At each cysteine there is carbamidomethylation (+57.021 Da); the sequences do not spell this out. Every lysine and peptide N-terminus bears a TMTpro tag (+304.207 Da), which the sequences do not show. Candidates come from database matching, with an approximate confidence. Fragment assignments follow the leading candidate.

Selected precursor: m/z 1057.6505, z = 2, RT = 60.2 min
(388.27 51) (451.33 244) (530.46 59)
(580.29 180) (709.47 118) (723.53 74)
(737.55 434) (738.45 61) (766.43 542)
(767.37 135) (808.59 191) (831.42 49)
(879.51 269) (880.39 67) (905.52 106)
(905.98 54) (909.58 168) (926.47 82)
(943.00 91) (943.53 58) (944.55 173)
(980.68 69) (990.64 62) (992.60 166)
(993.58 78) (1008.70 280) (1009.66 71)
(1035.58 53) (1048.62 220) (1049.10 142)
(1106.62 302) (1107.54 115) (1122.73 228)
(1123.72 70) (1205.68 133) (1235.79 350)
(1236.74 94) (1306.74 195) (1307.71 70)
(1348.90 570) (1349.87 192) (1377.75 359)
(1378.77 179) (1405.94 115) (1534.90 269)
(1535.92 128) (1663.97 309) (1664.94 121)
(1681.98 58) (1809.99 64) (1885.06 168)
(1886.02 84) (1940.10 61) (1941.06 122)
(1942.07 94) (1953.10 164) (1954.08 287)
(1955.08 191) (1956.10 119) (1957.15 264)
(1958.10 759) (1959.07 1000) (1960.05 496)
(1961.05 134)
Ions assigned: 451.33 y1, 580.29 y2, 766.43 y4, 879.51 y5, 992.60 y6, 1106.62 y7, 1205.68 y8, 1306.74 y9, 1377.75 y10, 737.55 b1, 808.59 b2, 909.58 b3, 1008.70 b4, 1122.73 b5, 1235.79 b6, 1348.90 b7, 1405.94 b8, 1534.90 b9, 1663.97 b10, 990.64 b4-H2O, 980.68 a4, 709.47 a1 or y3, 1048.62 precursor-H2O++, 738.45 b1 M+1, 767.37 y4 M+1, 880.39 y5 M+1, 993.58 y6 M+1, 1009.66 b4 M+1, 1107.54 y7 M+1, 1123.72 b5 M+1, 1236.74 b6 M+1, 1307.71 y9 M+1, 1349.87 b7 M+1, 1378.77 y10 M+1, 1535.92 b9 M+1, 1664.94 b10 M+1
Peptide candidates:
  KATVNLLGEEK | 99%
Chemical formula: C76[13C]21H167N17[15N]6O27
Cleavages seen: 10 of 10
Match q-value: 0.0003
Taxon: Homo sapiens
Measured neutral mass: 2113.286 Da
Residues whose order the peaks leave open: none

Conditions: Taxonomy: Homo sapiens. Sample details: strain: Ramos; material: cells; extract: streptavidin enrichment of probe-labelled proteins (protein-directed ABPP); method: TMT multiplex, MS3, Orbitrap; multiplexed conditions: DMSO or competitors FWG-1A, FWG-1B, FWG-2A, FWG-2B (50 µM, 3 h) followed by alkyne probes FWG-3A, FWG-3B, FWG-4A, FWG-4B (10 µM, 1 h); fraction: 09. Protein digestion was performed with trypsin. Fragmentation was carried out by CID. Fragment m/z values are accurate only to about 0.5.